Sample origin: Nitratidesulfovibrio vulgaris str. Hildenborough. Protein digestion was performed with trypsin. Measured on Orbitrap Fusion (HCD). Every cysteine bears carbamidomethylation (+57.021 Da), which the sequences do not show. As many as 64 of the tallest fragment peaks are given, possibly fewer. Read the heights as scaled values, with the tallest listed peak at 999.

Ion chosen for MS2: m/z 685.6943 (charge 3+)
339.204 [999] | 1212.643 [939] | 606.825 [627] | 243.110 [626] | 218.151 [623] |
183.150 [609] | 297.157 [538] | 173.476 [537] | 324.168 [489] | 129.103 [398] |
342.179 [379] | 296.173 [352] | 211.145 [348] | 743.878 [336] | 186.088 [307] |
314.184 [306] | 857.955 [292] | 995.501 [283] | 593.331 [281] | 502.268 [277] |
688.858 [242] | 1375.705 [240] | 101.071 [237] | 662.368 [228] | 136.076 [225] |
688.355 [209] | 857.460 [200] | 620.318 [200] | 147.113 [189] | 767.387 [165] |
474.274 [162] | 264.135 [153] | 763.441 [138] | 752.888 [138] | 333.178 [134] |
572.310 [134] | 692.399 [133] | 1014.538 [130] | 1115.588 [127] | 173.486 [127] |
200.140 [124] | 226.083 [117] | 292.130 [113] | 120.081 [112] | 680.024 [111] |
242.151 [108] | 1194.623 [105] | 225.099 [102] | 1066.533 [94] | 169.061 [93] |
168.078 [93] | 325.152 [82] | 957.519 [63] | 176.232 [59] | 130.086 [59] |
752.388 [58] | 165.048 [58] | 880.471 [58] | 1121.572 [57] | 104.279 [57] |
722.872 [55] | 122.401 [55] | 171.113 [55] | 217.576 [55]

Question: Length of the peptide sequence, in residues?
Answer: 20 residues in total.

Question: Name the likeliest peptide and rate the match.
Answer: QGGVPIQYPTGGHAVFIDAK [firm]

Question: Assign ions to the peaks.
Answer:
339.204 int PIQ
1212.643 y12
606.825 y12++
243.110 b3
218.151 y2
183.150 int PI-CO
324.168 b4-H2O
129.103 y1-H2O
342.179 b4
211.145 int PI
743.878 y14-NH3++
186.088 b2
314.184 a4
857.955 y16++ isotope
593.331 y5
502.268 int PIQY
688.858 y13++ isotope
1375.705 y13
101.071 a1
662.368 b7-H2O
136.076 immonium Y
688.355 y13++
857.460 y16++
147.113 y1
264.135 int QY-CO
763.441 y7
333.178 y3
692.399 y6
1014.538 y10
1115.588 y11
200.140 y2-H2O
226.083 b3-NH3
292.130 int QY
120.081 immonium F
680.024 precursor-NH3+++
242.151 int IQ
1194.623 y12-H2O
225.099 b3-H2O
169.061 b2-NH3
168.078 b2-H2O
325.152 b4-NH3
957.519 y9
130.086 y1-NH3
752.388 y14++
722.872 b15-H2O++
171.113 int AV

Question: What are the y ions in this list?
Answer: y1, y2, y3, y5, y6, y7, y9, y10, y11, y12, y13, y14 and y16.

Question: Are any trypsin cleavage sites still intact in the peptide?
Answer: None.

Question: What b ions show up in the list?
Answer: b2, b3 and b4.

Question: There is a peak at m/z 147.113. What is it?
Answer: mz=147.113; ion=y1; description=the last residue (K), charge 1+